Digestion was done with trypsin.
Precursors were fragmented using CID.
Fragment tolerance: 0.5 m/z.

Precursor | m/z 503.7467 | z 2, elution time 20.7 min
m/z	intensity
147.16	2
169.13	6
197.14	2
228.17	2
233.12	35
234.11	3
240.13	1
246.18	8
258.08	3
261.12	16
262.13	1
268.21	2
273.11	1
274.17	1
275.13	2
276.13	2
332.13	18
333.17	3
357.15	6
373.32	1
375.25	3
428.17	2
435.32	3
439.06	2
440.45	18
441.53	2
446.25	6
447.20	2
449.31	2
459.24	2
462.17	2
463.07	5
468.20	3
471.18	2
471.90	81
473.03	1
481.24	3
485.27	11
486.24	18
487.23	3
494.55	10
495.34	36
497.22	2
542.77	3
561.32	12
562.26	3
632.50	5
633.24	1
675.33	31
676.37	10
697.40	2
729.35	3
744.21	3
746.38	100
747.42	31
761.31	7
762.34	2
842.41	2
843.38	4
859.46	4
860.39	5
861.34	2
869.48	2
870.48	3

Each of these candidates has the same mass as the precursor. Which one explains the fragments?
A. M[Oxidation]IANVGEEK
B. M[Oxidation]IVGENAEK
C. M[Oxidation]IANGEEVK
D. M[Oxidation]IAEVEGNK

The peptide is M[Oxidation]IANGEEVK (C). Looking at matched b and y ions, we get 12 for A, 7 for B, 14 for C and 9 for D.

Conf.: 99%
Assigned peaks: 233.12 [a(2)]; 246.18 [y(2)]; 261.12 [b(2)]; 332.13 [b(3)]; 357.15 [y(3)-H2O]; 375.25 [y(3)]; 446.25 [b(4)]; 447.20 [b(4) 13C]; 485.27 [b(5)-H2O]; 486.24 [b(5)-NH3 or y(4)-H2O]; 494.55 [precursor-H2O++]; 561.32 [y(5)]; 562.26 [y(5) 13C]; 675.33 [y(6)]; 676.37 [y(6) 13C]; 729.35 [y(7)-NH3]; 744.21 [b(7)-NH3]; 746.38 [y(7)]; 747.42 [y(7) 13C]; 761.31 [b(7)]; 762.34 [b(7) 13C]; 843.38 [b(8)-NH3]; 859.46 [y(8)]; 860.39 [b(8)]; 861.34 [b(8) 13C]